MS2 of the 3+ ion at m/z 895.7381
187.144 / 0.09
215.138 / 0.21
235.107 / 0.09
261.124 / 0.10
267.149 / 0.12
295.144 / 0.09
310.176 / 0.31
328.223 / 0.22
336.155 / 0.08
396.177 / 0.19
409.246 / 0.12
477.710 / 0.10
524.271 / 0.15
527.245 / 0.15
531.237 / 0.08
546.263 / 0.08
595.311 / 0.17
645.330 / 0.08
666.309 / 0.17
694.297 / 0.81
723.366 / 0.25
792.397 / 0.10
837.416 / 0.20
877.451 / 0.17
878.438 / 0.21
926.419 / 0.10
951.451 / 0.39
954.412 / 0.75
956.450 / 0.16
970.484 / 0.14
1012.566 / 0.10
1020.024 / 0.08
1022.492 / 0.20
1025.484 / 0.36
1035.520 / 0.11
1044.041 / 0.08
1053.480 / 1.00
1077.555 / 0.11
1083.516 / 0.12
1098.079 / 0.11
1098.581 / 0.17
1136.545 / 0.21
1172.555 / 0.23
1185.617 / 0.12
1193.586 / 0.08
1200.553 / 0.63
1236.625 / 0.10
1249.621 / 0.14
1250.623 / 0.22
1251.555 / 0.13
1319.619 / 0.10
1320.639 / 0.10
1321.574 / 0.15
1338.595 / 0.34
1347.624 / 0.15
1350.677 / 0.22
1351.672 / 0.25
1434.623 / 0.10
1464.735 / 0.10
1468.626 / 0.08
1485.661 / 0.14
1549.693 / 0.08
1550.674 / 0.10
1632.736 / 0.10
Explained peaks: y2 +YK (310.176) | y3 +V (409.246) | y4 +D (524.271) | y5 +A (595.311) | y7 +GA (723.366) | y8 +N (837.416) | y9 +N (951.451) | y10 +A (1022.492) | y11 +N (1136.545) | y12 +D (1251.555) | y13 +S (1338.595) | y14 +F (1485.661) | y15 +F (1632.736) | b5 (531.237) | b6 +Y (694.297) | b7²⁺ +P (396.177) | b8 +Y (954.412) | b8²⁺ (477.710) | b9 +V (1053.480) | b9²⁺ (527.245) | b10 +F (1200.553) | b11 +F (1347.624) | b13 +SD (1549.693) | y13-NH3 (1321.574) | y14-NH3 (1468.626) | a8 (926.419) | a9 (1025.484) | a10 (1172.555) | a11 (1319.619) | internal FS (235.107) | internal YP (261.124) | internal FF-CO (267.149) | internal FF (295.144)
Likeliest peptide: RGEMGYPYVFFSDNANNGAADVYK
Match confidence: 99%
Monoisotopic mass: 2684.1966 Da; Share of listed intensity explained: 66%; Cleavages seen: 17 of 23; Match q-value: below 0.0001; Precursor neutral mass: 2684.192 Da

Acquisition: The sample was prepared from Maribacter sp. MAR_2009_72. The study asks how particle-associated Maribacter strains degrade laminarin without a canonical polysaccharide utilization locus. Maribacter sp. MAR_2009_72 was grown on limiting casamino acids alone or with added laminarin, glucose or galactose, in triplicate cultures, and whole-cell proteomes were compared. Experimental condition: strain: MAR_2009_72 (DSM 29384); material: cells; medium: HaHa_100V with 0.3 g/L casamino acids; treatment: galactose; dose: 2 g/L; time: harvest at OD600 0.25. Proteins were subjected to digestion with trypsin. MS/MS on Q Exactive HF, fragmentation by HCD.